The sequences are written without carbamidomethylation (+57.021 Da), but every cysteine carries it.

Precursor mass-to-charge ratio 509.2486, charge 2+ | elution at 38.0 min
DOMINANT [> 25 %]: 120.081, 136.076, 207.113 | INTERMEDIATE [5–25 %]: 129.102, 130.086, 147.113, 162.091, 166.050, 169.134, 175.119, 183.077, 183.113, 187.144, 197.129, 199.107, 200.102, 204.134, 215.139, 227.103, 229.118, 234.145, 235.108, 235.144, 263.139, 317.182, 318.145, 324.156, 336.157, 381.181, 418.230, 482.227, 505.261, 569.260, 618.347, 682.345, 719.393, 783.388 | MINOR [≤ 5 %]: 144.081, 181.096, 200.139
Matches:
#1 SFTLSTM(ox)SK [very strong, 99%]
Modifications: oxidation on M7
Calculated monoisotopic mass: 1016.4848 Da
Intensity explained: 69%
Bonds covered: 7 of 8
Protein match: Uncharacterized protein (TDE_1327, Q73N29)
Protein's organism: Treponema denticola
Neutral mass: 1016.483 Da
Order not shown by the fragments: S1-F2
Labelled peaks:
immonium F 120.081
y1-H2O 129.102
y1-NH3 130.086
y1 147.113
internal TL-CO 187.144
internal TL-H2O 197.129
a2 207.113
internal TL 215.139
y2 234.145
b2 235.108
y3-CH4SO 317.182
b3-H2O 318.145
b3 336.157
y3 381.181
y4-CH4SO 418.230
y4 482.227
y5-CH4SO 505.261
y5 569.260
y6-CH4SO 618.347
y6 682.345
y7-CH4SO 719.393
y7 783.388

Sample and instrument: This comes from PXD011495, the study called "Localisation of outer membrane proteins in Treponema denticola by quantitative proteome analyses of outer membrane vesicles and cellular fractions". The sample originates from Treponema denticola ATCC 35405. Cleaved with trypsin. What were the spectra measured on? Q Exactive.